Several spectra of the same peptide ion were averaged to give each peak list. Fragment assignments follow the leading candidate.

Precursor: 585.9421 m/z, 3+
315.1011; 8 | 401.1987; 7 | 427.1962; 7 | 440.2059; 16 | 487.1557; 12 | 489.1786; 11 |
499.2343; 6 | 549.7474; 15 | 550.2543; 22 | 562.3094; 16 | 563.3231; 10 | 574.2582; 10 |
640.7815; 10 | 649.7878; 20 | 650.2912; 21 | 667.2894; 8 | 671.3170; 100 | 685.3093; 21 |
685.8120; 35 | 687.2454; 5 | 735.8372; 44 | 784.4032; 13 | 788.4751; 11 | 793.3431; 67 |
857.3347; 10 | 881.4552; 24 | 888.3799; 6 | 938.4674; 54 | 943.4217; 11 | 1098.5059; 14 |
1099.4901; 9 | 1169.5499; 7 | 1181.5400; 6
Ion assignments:
internal LDTA 401.1987
y3 427.1962
b5-H2O 440.2059
y9 2+ 549.7474
y4 574.2582
y11-H2O 2+ 640.7815
y11 2+ 649.7878
y11 2+ M+1 650.2912
y5 671.3170
y12 2+ 685.3093
y13 2+ 735.8372
y6 784.4032
y14 2+ 793.3431
b9-H2O 857.3347
y7 881.4552
y8 938.4674
y9 1098.5059
y10 1169.5499
Matches:
1. GLDTAEAC[Carbamidomethyl]GPLPFHDR (0.99)
PTMs: carbamidomethylation on C8
Monoisotopic mass: 1754.8046 Da
Matched intensity: 72%
Bond coverage: 12 of 15
Order not fixed by the main ion series: G1-L2, H14-R16

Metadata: The sample analysed here came from Zea mays. Fragmented using CID.